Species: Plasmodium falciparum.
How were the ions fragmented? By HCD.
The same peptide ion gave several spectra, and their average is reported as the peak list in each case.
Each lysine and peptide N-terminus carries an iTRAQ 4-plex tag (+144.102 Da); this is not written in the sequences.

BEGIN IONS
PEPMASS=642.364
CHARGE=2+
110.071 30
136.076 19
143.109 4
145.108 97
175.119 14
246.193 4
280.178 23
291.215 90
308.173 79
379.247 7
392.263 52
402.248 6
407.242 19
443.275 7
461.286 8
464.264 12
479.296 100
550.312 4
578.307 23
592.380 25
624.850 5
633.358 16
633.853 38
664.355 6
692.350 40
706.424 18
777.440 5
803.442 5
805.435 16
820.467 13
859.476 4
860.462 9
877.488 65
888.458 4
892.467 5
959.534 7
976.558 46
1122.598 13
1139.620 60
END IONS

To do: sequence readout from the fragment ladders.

With m/z 642.364 and charge 2+, the precursor has a neutral mass of 1282.713 Da.

y series | from C-terminus | start H2O + H+ (19.018):
y1 291.215: +272.197 = K(+144.10)
y2 392.263: +101.048 = T
y3 479.296: +87.033 = S
y4 592.380: +113.084 = L/I
y5 706.424: +114.044 = N
y6 820.467: +114.043 = N
y7 877.488: +57.021 = G
y8 976.558: +99.070 = V
Taking the last y ion from MH+ leaves 307.16 = Y with the terminal +144.10

b series, reading in from the N-terminus, initial value a proton (1.007):
b1 308.173: +307.166 = Y with the terminal +144.10
b2 407.242: +99.069 = V
b3 464.264: +57.022 = G
b4 578.307: +114.043 = N
b5 692.350: +114.043 = N
b6 805.435: +113.085 = L/I
b7 892.467: +87.032 = S
Subtract the last b ion from the whole peptide (MH+, less water): 373.24 = a gap that fits K(+144.10) + T (order open)

Peptide: YVGNNISTK | calculated mass: 1282.712 Da. Note that the steps do not separate L from I.

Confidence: high, 99%
Peak annotations:
136.076,Y immonium
145.108,tag ion
280.178,a1
291.215,y1
308.173,b1
379.247,a2
392.263,y2
407.242,b2
461.286,y3-H2O
464.264,b3
479.296,y3
550.312,a4
578.307,b4
592.380,y4
633.358,precursor-H2O++
633.853,precursor-NH3++
664.355,a5
692.350,b5
706.424,y5
777.440,a6
803.442,y6-NH3
805.435,b6
820.467,y6
859.476,y7-H2O
860.462,y7-NH3
877.488,y7
892.467,b7
959.534,y8-NH3
976.558,y8